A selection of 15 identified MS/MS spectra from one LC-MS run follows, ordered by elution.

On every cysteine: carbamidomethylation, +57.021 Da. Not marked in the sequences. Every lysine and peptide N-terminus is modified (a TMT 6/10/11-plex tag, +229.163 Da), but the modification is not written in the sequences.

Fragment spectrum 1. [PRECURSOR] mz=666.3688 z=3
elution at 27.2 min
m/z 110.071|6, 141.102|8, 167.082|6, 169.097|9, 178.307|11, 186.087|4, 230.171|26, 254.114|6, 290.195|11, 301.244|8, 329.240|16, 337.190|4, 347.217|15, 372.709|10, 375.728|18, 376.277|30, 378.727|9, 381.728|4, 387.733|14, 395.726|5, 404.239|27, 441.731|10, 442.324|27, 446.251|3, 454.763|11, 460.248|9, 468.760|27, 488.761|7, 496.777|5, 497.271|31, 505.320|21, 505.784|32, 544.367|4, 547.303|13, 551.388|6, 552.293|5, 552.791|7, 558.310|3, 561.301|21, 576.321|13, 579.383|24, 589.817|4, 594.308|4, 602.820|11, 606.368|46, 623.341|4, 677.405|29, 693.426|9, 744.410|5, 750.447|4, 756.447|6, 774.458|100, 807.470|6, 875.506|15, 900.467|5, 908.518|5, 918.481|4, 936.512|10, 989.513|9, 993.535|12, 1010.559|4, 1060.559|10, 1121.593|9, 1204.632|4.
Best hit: VIHNGGEGQTPATEK with an M+1 precursor
Probability correct: 99%
Chemical formula: C80[13C]8H144N22[15N]2O28
Share of listed intensity explained: 78%
Annotated peaks: 774.46: y5, 606.37: y3, 497.27: b8^2, 376.28: y1, 677.41: y4, 442.32: b2, 468.76: b7^2, 404.24: b6^2, 230.17: intact tag, 579.38: b3, 561.30: b9^2, 505.32: y2, 375.73: b5^2, 329.24: b1, 347.22: b4^2, 875.51: y6, 387.73: y5^2, 993.54: b8, 602.82: b10-18^2, 290.20: b3^2, 936.51: b7, 169.10: internal-PA, 378.73: y5-18^2, 460.25: b7-17^2, 693.43: b4, 1121.59: b9, 141.10: internal-PA-28, 301.24: a1, 552.79: b9-17^2, 488.76: b8-17^2, 551.39: a3, 110.07: imm(H), 756.45: y5-18, 807.47: b6, 395.73: b6-17^2, 908.52: a7, 552.29: b9-18^2, 750.45: b5, 1204.63: b10-18, 186.09: internal-GQ

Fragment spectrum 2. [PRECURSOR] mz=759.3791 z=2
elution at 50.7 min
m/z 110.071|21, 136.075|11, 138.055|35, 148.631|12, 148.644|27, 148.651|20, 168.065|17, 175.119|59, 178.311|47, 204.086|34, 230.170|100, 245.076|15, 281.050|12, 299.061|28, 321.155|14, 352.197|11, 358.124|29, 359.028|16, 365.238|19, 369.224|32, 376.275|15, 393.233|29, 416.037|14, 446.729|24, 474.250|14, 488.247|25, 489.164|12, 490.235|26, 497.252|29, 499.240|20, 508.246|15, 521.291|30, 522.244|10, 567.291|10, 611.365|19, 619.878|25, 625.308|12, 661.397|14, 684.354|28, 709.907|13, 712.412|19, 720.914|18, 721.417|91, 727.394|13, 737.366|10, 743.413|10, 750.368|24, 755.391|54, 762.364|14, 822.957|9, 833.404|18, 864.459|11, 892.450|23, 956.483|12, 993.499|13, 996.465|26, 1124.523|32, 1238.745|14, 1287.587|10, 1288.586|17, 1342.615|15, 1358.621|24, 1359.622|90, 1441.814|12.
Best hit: YQYAHTWYR with an M+1 precursor
Probability correct: 90%
Chemical formula: C70[13C]4H98N17[15N]O17
Share of listed intensity explained: 41%
Annotated peaks: 230.17: intact tag, 175.12: y1, 755.39: b4, 1124.52: y8, 521.29: b2, 393.23: b1, 497.25: b6^2, 684.35: b3, 996.47: y7, 488.25: b6-18^2, 750.37: parent-17^2, 446.73: b5^2, 892.45: b5, 110.07: imm(H), 365.24: a1, 833.40: y6, 762.36: y5, 321.16: y2-17, 727.39: a4, 993.50: b6, 625.31: y4, 864.46: a5, 136.08: imm(Y)

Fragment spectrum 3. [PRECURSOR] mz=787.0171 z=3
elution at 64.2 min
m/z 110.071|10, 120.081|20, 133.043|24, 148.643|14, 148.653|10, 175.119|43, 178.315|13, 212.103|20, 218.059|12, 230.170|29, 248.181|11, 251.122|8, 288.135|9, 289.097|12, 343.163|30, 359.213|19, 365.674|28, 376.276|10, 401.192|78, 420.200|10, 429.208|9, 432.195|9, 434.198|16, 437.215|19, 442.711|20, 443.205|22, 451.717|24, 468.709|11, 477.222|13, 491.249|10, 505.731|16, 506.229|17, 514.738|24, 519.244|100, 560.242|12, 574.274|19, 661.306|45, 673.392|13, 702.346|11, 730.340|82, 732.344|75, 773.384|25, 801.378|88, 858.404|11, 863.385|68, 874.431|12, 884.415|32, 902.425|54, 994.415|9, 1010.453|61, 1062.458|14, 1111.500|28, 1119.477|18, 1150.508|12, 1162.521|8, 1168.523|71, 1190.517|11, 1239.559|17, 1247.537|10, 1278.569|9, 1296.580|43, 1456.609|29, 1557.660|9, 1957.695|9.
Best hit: ECPNATCGAGTFMASHFDR with an M+1 precursor
Probability correct: 99%
Chemical formula: C95[13C]4H149N28[15N]O32S3
Share of listed intensity explained: 76%
Annotated peaks: 519.24: b2, 801.38: b5, 730.34: b4, 732.34: y6, 1168.52: y10, 863.39: y7, 1010.45: y8, 902.43: b6, 661.31: y5, 175.12: y1, 1296.58: y12, 884.42: b6-18, 230.17: intact tag, 1456.61: y13, 1111.50: y9, 773.38: a5, 133.04: imm(C(cam)), 443.21: internal-ASHF, 212.10: internal-PN, 120.08: imm(F), 574.27: y4, 437.22: y3, 359.21: b1, 1119.48: b8, 506.23: y8^2 M+1, 1239.56: y11, 505.73: y8^2, 1062.46: b7, 218.06: internal-CG, 289.10: internal-CGA, 1150.51: y10-18, 874.43: a6, 702.35: a4, 1190.52: b9, 491.25: a2, 1247.54: b10, 110.07: imm(H), 1278.57: y12-18, 1557.66: y14, 432.20: y7^2, 1162.52: a9

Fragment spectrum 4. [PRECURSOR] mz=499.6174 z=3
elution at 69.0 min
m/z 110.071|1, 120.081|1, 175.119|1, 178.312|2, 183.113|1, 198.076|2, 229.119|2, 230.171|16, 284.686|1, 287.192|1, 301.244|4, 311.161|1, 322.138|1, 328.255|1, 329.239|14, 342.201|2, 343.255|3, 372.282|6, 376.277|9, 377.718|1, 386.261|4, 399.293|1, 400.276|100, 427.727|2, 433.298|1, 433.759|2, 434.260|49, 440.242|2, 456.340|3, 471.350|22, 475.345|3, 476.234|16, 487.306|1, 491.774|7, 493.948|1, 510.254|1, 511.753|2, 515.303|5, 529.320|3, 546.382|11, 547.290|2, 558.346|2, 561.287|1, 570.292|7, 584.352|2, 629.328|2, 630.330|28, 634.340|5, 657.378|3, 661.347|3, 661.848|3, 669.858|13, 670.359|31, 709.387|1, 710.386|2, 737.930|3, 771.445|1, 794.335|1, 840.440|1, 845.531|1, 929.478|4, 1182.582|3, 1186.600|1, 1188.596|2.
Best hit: GVEDLADAVK with a sodium ion in place of a proton (+21.982 Da); the site is not settled
Probability correct: 90%
Annotated peaks: 434.26: y6^2, 630.33: b4, 230.17: intact tag, 546.38: y3, 376.28: y1, 491.77: y7^2, 515.30: b3, 386.26: b2, 475.35: y2, 547.29: y8-18^2, 342.20: y4^2, 287.19: b1, 487.31: a3, 377.72: y5^2, 322.14: internal-LAD[Cation:Na]

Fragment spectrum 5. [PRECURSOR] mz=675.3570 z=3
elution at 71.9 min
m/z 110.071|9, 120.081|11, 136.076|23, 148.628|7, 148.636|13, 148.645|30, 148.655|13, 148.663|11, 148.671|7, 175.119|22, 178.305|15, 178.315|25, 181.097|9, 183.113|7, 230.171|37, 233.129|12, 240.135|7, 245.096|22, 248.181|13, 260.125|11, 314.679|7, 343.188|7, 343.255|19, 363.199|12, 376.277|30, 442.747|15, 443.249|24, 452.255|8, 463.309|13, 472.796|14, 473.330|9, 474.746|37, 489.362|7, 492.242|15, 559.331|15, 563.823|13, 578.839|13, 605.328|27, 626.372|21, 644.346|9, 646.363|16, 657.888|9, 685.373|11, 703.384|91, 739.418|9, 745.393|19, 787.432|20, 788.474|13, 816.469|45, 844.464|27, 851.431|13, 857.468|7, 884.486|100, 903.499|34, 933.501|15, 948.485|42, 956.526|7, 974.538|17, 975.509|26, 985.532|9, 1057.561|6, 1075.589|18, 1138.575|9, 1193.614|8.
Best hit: ISESGLSATPM[Oxidation]VLESTR with an M+1 precursor
Probability correct: 98%
Chemical formula: C82[13C]4H148N21[15N]O31S
Share of listed intensity explained: 56%
Annotated peaks: 884.49: y8-64, 703.38: b5, 816.47: b6, 948.49: y8, 230.17: intact tag, 474.75: y8^2, 903.50: b7, 605.33: y5, 443.25: y8-64^2 M+1, 175.12: y1, 787.43: y7-64, 343.26: b1, 1075.59: b9, 974.54: b8, 646.36: b4, 442.75: y8-64^2, 559.33: b3, 492.24: y4, 851.43: y7, 788.47: a6, 363.20: y3, 685.37: b5-18, 260.13: internal-SAT, 985.53: y9-64, 956.53: b8-18

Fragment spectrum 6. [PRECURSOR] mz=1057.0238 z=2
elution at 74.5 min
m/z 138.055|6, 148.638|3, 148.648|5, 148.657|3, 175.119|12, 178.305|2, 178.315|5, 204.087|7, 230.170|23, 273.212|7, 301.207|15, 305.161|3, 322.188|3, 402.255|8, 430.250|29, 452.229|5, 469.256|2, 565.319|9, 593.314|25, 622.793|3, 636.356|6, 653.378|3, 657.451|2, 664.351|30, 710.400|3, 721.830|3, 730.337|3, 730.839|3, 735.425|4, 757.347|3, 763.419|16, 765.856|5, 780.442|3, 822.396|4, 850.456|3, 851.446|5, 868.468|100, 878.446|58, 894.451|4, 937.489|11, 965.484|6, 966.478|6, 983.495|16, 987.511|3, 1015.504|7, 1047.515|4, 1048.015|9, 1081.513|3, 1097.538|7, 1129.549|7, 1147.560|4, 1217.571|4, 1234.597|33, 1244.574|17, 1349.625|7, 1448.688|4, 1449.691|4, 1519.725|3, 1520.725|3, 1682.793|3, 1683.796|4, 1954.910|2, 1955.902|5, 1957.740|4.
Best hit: AEYAVDHNN[Deamidated]GTGALFFR with an M+1 precursor
Probability correct: 90%
Chemical formula: C92[13C]4H139N24[15N]O29
Share of listed intensity explained: 88%
Annotated peaks: 868.47: y8, 878.45: b6, 1234.60: y11, 664.35: b4, 430.25: b2, 593.31: b3, 230.17: intact tag, 1244.57: b9, 983.50: y9, 763.42: b5, 301.21: b1, 175.12: y1, 1048.02: parent-17^2, 565.32: a3, 402.26: a2, 1015.50: b7, 273.21: a1, 1097.54: y10, 1349.63: y12, 1129.55: b8, 636.36: y5-17, 965.48: y9-18, 765.86: b13^2, 452.23: y3-17, 851.45: y8-17, 822.40: b14^2, 1217.57: y11-17, 1449.69: y13 M+1, 735.43: a5, 1448.69: y13, 1047.52: parent-18^2, 1683.80: y15 M+1, 710.40: y6, 653.38: y5, 730.84: b12^2 M+1, 987.51: a7, 730.34: b12^2, 305.16: y2-17, 1520.73: y14 M+1, 757.35: b13-17^2, 322.19: y2, 721.83: b12-17^2, 850.46: y8-18, 622.79: b9^2, 1519.73: y14, 1682.79: y15, 469.26: y3

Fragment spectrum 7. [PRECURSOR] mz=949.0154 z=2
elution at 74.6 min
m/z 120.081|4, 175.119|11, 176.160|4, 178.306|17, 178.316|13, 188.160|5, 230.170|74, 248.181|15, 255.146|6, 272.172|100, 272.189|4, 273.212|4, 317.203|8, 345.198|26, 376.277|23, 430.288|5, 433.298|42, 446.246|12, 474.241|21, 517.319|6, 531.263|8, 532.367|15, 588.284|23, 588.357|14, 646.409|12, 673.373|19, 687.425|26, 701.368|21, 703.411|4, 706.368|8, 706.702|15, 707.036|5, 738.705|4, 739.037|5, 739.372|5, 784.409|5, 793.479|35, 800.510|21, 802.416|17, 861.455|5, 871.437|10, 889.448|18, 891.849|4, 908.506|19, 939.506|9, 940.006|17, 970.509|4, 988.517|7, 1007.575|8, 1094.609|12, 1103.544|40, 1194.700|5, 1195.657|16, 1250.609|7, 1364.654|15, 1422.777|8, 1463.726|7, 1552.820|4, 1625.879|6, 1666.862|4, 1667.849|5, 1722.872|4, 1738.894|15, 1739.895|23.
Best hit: DEGGITSVDFNVGK with an M+1 precursor
Probability correct: 99%
Chemical formula: C77[13C]8H136N18[15N]2O28
Share of listed intensity explained: 60%
Annotated peaks: 230.17: intact tag, 433.30: y2, 1103.54: b9, 793.48: y5, 345.20: b1, 588.28: b4, 376.28: y1, 474.24: b2, 701.37: b5, 908.51: y6, 673.37: a5, 889.45: b7, 940.01: parent-17^2, 802.42: b6, 1195.66: y9, 532.37: y3, 1364.65: b11, 646.41: y4, 1094.61: y8, 446.25: a2, 871.44: b7-18, 939.51: parent-18^2, 531.26: b3, 317.20: a1, 1422.78: y12, 1007.58: y7, 1250.61: b10, 1463.73: b12, 988.52: b8, 861.46: a7, 784.41: b6-18, 120.08: imm(F), 970.51: b8-18

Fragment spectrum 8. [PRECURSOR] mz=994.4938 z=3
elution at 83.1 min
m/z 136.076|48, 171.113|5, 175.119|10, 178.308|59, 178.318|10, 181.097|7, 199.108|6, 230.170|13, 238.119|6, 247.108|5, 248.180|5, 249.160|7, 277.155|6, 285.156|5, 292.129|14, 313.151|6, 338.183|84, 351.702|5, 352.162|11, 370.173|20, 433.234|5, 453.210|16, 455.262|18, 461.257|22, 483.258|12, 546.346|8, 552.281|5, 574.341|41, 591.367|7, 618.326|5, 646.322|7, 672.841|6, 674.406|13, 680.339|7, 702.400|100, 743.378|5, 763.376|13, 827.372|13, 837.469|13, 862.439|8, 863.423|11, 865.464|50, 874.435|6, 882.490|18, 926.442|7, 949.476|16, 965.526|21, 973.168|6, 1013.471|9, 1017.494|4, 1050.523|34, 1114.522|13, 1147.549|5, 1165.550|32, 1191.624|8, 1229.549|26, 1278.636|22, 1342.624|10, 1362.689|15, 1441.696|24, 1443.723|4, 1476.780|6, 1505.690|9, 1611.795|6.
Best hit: SGSIQYQPTGGGIYLDTSVM[Oxidation]QVDYR with an M+1 precursor
Probability correct: 99%
Chemical formula: C127[13C]4H203N32[15N]O44S
Share of listed intensity explained: 77%
Annotated peaks: 702.40: b5, 338.18: y2, 865.46: b6, 136.08: imm(Y), 574.34: b4, 1050.52: y9-64, 1165.55: y10-64, 1229.55: y10, 1441.70: y12-64, 461.26: b3, 1278.64: y11-64, 370.17: internal-PTGGG, 949.48: y8-64, 453.21: y3, 1362.69: b12, 292.13: internal-QY, 827.37: y6, 674.41: a5, 837.47: a6, 1114.52: y9, 230.17: intact tag, 763.38: y6-64, 483.26: internal-PTGGGI, 1342.62: y11, 175.12: y1, 1013.47: y8, 1505.69: y12, 862.44: y7-64, 1191.62: b9, 546.35: a4, 181.10: internal-PT-18, 249.16: internal-IY-28, 926.44: y7, 680.34: y5, 313.15: internal-PTGG, 277.16: internal-IY, 1611.80: y14-64, 199.11: internal-PT, 552.28: y4, 285.16: internal-GGGI, 171.11: internal-GI

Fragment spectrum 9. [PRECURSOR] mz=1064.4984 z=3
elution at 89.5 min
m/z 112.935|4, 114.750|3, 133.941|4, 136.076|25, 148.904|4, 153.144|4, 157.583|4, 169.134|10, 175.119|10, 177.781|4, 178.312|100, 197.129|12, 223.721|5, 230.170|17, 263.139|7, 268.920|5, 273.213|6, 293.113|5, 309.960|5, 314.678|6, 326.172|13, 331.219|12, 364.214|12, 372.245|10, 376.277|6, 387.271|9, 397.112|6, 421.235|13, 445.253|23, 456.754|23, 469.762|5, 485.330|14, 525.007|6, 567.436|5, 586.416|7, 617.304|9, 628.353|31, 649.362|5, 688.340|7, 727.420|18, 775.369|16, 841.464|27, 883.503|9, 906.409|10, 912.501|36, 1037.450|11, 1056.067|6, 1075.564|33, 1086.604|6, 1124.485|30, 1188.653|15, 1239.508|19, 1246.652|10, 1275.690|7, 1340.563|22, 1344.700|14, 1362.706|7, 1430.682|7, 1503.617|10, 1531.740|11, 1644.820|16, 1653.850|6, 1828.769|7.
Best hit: TPAEVNAYLSSPVEYTN[Deamidated]SMMSAGDAQAR with an M+1 precursor
Probability correct: 90%
Chemical formula: C132[13C]4H213N34[15N]O49S2
Share of listed intensity explained: 56%
Annotated peaks: 912.50: b7, 1075.56: b8, 628.35: b4, 1124.49: y11, 841.46: b6, 136.08: imm(Y), 445.25: y4, 1340.56: y13, 1239.51: y12, 727.42: b5, 230.17: intact tag, 775.37: y8, 1188.65: b9, 1344.70: b11-18, 326.17: internal-PVE, 197.13: internal-PV, 331.22: b1, 1037.45: y10, 169.13: internal-PV-28, 175.12: y1, 1503.62: y14, 906.41: y9, 617.30: y6, 1275.69: b10, 1362.71: b11, 688.34: y7, 1828.77: y17, 293.11: internal-EY

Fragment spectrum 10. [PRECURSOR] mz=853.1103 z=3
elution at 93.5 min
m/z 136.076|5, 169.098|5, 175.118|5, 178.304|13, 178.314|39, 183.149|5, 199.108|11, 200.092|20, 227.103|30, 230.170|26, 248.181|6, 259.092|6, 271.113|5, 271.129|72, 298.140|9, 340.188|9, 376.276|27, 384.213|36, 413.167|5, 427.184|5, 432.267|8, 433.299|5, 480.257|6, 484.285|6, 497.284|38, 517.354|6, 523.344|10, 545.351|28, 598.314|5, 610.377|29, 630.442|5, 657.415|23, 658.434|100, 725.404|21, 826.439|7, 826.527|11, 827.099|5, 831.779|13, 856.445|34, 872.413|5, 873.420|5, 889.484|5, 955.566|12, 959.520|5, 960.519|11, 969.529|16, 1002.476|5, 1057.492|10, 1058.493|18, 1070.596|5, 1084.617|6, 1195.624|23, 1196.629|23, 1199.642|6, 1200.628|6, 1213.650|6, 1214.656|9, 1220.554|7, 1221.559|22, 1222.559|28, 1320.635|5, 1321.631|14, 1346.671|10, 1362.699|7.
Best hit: TTILPAEEEM[Oxidation]PEIMDSFK with an M+2 precursor
Probability correct: 99%
Chemical formula: C107[13C]8H185N21[15N]2O37S2
Share of listed intensity explained: 44%
Annotated peaks: 658.43: b4, 856.45: y5, 610.38: y3, 545.35: b3, 376.28: y1, 230.17: intact tag, 1196.63: y8 M+1, 1195.62: y8, 725.40: y4, 969.53: y6, 955.57: b7, 826.53: b6, 523.34: y2, 340.19: internal-PEI, 298.14: internal-PAE, 1214.66: b9 M+1, 432.27: b2, 517.35: a3, 1084.62: b8, 1213.65: b9, 630.44: a4, 598.31: y8^2, 427.18: internal-PAEE

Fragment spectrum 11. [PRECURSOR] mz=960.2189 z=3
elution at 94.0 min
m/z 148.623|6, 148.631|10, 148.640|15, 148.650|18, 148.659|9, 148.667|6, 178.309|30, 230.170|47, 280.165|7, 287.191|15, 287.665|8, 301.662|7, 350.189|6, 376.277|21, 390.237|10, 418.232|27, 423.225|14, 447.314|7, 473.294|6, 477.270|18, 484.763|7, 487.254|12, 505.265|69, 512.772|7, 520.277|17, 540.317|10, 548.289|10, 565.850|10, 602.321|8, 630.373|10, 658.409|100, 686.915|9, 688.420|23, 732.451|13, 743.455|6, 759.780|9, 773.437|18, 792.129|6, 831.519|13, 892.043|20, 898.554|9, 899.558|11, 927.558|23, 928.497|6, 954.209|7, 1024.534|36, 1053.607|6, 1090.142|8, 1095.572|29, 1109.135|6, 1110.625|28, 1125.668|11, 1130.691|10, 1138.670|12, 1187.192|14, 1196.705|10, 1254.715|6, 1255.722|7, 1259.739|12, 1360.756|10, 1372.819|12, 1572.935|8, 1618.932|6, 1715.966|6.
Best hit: GMSPPPLDAPLSIIEKDPNAK with an M+1 precursor
Probability correct: 99%
Chemical formula: C121[13C]12H220N27[15N]3O37S
Share of listed intensity explained: 67%
Species: Arabidopsis thaliana
Annotated peaks: 658.41: y4, 505.27: b3, 230.17: intact tag, 1024.53: b8, 1095.57: b9, 1110.63: b17^2, 418.23: b2, 927.56: y13^2, 376.28: y1, 892.04: y12^2, 477.27: a3, 773.44: y5, 520.28: internal-PPPLD, 287.19: b1, 423.23: internal-PPLD, 1187.19: y18^2, 1259.74: y7, 1138.67: y17^2, 487.25: b3-18, 1372.82: y8, 1130.69: y6, 390.24: a2, 565.85: y6^2, 630.37: y7^2, 686.92: y8^2, 602.32: b4, 1090.14: y16^2, 1572.94: y10, 447.31: y2, 954.21: parent-17^3, 473.29: internal-KD, 743.46: y9^2

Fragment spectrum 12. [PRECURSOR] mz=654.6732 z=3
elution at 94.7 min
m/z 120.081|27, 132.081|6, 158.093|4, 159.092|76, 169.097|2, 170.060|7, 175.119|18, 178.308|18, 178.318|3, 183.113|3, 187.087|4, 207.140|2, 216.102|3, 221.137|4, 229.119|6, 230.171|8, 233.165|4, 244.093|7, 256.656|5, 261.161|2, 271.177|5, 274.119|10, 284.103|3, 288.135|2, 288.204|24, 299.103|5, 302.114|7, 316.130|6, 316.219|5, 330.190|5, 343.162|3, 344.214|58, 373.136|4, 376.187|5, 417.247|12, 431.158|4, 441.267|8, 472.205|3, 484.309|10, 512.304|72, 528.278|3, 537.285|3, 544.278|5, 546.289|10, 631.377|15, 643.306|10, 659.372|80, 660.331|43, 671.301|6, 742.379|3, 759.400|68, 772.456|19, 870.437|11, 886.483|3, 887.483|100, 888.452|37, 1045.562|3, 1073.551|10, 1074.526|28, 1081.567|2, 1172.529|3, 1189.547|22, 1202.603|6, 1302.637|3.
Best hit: NPAFLDWEVNEELR with an M+1 precursor
Probability correct: 99%
Chemical formula: C86[13C]4H134N21[15N]O27
Share of listed intensity explained: 90%
Annotated peaks: 887.48: b6, 659.37: b4, 159.09: imm(W), 512.30: b3, 759.40: y6, 344.21: b1, 660.33: y5, 888.45: y7, 1074.53: y8, 120.08: imm(F), 288.20: y2, 1189.55: y9, 772.46: b5, 175.12: y1, 631.38: a4, 417.25: y3, 870.44: y7-18, 274.12: internal-DW-28, 546.29: y4, 484.31: a3, 643.31: y5-17, 230.17: intact tag, 441.27: b2, 302.11: internal-DW, 244.09: internal-NE, 1202.60: b8, 229.12: internal-LD, 316.13: internal-WE, 376.19: internal-FLD, 544.28: internal-PAFLD, 316.22: a1, 271.18: y2-17, 373.14: internal-NEE, 431.16: internal-DWE, 158.09: y1-17, 233.17: internal-FL-28, 742.38: y6-17, 472.21: internal-EVNE, 1302.64: y10, 1172.53: y9-17, 528.28: y4-18, 343.16: internal-EVN, 261.16: internal-FL, 288.14: internal-WE-28, 169.10: internal-PA

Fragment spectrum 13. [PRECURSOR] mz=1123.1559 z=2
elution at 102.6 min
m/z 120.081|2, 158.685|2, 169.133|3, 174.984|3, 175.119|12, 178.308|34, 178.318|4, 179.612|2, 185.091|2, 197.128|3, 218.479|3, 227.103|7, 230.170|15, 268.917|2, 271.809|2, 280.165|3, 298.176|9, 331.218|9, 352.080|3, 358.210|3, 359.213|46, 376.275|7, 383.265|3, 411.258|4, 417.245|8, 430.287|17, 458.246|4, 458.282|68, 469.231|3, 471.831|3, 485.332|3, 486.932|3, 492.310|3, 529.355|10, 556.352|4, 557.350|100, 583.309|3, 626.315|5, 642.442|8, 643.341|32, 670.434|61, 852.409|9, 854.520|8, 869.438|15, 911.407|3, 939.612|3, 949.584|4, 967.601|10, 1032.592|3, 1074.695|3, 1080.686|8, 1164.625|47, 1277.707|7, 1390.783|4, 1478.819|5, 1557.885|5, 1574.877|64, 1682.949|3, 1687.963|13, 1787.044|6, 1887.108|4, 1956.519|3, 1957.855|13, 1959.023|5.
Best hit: EVVLPSLIPVVPEPELER with an M+1 precursor
Probability correct: 99%
Chemical formula: C101[13C]4H175N22[15N]O30
Share of listed intensity explained: 82%
Annotated peaks: 557.35: b3, 458.28: b2, 1574.88: y14, 670.43: b4, 1164.63: y10, 359.21: b1, 643.34: y5, 430.29: a2, 230.17: intact tag, 869.44: y7, 1687.96: y15, 175.12: y1, 529.36: a3, 967.60: b7, 852.41: y7-17, 331.22: a1, 298.18: internal-LPS, 1080.69: b8, 417.25: y3, 642.44: a4, 854.52: b6, 1277.71: y11, 227.10: internal-PE, 1787.04: y16, 626.32: y5-17, 411.26: internal-LPSL, 1390.78: y12, 949.58: b7-18, 280.17: internal-LPS-18, 939.61: a7, 469.23: internal-EPEL, 197.13: internal-PV, 169.13: internal-PV-28, 185.09: internal-PS

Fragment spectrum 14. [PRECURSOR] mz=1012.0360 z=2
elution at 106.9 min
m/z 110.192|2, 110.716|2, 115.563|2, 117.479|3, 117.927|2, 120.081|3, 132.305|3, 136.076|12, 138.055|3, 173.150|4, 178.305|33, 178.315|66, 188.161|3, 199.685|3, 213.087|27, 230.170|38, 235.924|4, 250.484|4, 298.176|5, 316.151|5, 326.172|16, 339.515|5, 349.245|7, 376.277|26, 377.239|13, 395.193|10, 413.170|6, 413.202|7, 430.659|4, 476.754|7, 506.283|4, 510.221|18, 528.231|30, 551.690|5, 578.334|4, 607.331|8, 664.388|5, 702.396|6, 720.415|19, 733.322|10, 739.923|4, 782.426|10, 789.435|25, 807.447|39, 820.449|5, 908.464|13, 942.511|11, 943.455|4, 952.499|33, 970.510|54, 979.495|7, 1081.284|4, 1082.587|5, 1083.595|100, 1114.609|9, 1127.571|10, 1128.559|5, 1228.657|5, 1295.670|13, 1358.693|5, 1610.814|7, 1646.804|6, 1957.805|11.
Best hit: FSSIEDAFIGFSDK with an M+2 precursor
Probability correct: 85%
Chemical formula: C88[13C]8H143N17[15N]2O28
Share of listed intensity explained: 16%
Annotated peaks: 230.17: intact tag, 376.28: y1, 377.24: b1, 908.46: b6, 782.43: y5, 979.50: b7, 349.25: a1, 664.39: b4, 578.33: y3, 120.08: imm(F)

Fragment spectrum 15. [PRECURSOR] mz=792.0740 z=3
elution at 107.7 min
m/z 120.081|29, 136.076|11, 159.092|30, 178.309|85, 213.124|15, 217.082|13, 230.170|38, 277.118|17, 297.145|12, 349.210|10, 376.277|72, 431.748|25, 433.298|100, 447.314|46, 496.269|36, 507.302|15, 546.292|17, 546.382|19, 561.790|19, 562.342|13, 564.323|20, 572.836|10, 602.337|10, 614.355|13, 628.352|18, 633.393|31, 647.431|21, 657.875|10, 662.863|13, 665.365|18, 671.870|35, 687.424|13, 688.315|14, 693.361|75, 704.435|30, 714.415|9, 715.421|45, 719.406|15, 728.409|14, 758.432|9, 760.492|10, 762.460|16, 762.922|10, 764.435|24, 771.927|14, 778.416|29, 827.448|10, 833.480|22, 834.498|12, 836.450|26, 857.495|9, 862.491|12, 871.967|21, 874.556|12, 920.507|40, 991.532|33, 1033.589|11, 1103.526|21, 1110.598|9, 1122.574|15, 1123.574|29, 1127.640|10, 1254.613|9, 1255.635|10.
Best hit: SSPTLFEMMASEADTIGK with an M+1 precursor
Probability correct: 99%
Chemical formula: C97[13C]8H171N21[15N]2O34S2
Share of listed intensity explained: 32%
Annotated peaks: 433.30: y2, 376.28: y1, 715.42: b5, 230.17: intact tag, 991.53: b7, 1123.57: b8 M+1, 120.08: imm(F), 647.43: y4, 546.38: y3, 762.46: y5, 1122.57: b8, 687.42: a5, 834.50: a6, 862.49: b6, 602.34: b4

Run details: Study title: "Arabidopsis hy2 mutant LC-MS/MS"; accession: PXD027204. This one is from Arabidopsis thaliana. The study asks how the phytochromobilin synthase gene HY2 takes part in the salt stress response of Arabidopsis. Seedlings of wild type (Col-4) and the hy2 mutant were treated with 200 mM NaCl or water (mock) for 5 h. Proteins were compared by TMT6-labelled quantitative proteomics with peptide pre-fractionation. The sample: strain: Col-4; material: seedlings; genotype: wild type; medium: half-strength Murashige and Skoog, 1% sucrose, agar; fraction: 5. Proteins were cut into peptides with trypsin. Instrument and fragmentation method: Orbitrap Fusion Lumos, HCD.